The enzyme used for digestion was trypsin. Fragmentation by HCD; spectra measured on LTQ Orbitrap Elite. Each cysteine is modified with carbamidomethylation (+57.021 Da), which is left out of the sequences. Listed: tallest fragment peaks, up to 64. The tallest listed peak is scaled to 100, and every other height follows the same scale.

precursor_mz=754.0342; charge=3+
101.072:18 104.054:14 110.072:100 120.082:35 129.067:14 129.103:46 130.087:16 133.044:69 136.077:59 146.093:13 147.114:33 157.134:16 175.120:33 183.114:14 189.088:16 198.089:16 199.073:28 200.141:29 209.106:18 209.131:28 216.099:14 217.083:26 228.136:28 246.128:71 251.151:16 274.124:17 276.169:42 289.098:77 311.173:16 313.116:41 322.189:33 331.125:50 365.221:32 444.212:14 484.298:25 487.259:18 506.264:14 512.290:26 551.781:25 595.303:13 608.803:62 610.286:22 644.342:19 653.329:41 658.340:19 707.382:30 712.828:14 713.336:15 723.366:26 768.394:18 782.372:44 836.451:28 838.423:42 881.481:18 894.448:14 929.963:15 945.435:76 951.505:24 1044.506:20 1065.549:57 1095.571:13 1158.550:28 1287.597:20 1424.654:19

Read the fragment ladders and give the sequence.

The precursor appears at m/z 754.0342 with charge 3+; its neutral mass is 2259.081 Da.

y series, reading in from the C-terminus, initial value water plus a proton (19.018):
y1 175.120: +156.102 = R
y2 276.169: +101.049 = T
y4 506.264: +230.095 = a gap, perhaps E + T, or M + V
y5 653.329: +147.065 = F
y6 782.372: +129.043 = E
y7 945.435: +163.063 = Y
y8 1044.506: +99.071 = V
y9 1158.550: +114.044 = N
y10 1287.597: +129.047 = E
y11 1424.654: +137.057 = H
Mass difference, last y ion to MH+: 835.43 = an unread stretch

Start at 1.007 (a proton) and follow the b series from the N-terminus:
b(n) 129.067: +128.060 = a gap, perhaps Q, or A + G
b(n) 289.098: +160.031 = C(+57.02)
b(n) 610.286: +321.188 = an unread stretch
b(n) 723.366: +113.080 = L/I
b(n) 836.451: +113.085 = L/I

These steps get as far as [128.060 Da]C[321.188 Da]LLHENVYEF[230.095 Da]TR, leaving the gaps open. I and L are not distinguished.

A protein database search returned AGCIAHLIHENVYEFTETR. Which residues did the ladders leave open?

- AG: calculated 128.059, observed 128.060
- IAH: calculated 321.180, observed 321.188
- TE: calculated 230.090, observed 230.095
Whole peptide: calculated 2259.074 Da, measured 2259.081.

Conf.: near certain
Fragment annotation: 101.072 (a2); 110.072 (imm H); 120.082 (imm F); 129.067 (b2); 133.044 (imm C(cam)); 136.077 (imm Y); 175.120 (y1); 209.106 (internal AH); 246.128 (internal CI-CO); 251.151 (internal HL); 274.124 (internal CI); 276.169 (y2); 289.098 (b3); 322.189 (internal IAH); 487.259 (b9++); 506.264 (y4); 551.781 (b10++); 608.803 (b11++); 610.286 (b6); 653.329 (y5); 658.340 (b12++); 712.828 (y11++); 723.366 (b7); 782.372 (y6); 836.451 (b8); 894.448 (y14++); 929.963 (y15++); 945.435 (y7); 1044.506 (y8); 1158.550 (y9); 1287.597 (y10); 1424.654 (y11)
Likely co-fragmented peptide: DTNINLMTNTMIK [z=2] - 147.114 (y1); 217.083 (b2); 331.125 (b3); 444.212 (b4); 707.382 (y6); 838.423 (y7); 951.505 (y8); 1065.549 (y9)